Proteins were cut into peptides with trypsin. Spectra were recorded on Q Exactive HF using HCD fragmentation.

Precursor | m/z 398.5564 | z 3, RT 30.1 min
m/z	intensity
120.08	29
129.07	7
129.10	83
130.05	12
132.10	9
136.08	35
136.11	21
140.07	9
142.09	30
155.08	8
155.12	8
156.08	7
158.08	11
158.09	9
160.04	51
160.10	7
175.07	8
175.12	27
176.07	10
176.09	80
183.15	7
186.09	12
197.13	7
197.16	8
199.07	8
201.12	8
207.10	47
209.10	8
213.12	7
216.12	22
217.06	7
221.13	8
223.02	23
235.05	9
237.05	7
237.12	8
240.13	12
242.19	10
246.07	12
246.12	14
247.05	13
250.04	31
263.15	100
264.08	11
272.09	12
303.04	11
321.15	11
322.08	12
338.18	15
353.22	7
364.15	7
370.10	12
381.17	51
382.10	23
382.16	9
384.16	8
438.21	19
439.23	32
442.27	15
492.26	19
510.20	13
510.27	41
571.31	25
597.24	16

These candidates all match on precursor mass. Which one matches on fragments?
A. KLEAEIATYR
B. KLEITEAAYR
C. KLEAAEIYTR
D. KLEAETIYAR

A (KLEAEIATYR). Matched b and y ions: 7 for A, 4 for B, 5 for C and 5 for D.

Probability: 0.99
Annotation:
Y immonium	136.08
y1-17	158.09
y1	175.12
b4-17^2+	213.12
b2	242.19
y2-17	321.15
y2	338.18
b3-18	353.22
y3	439.23
b4	442.27
y4-18	492.26
y4	510.27
b5	571.31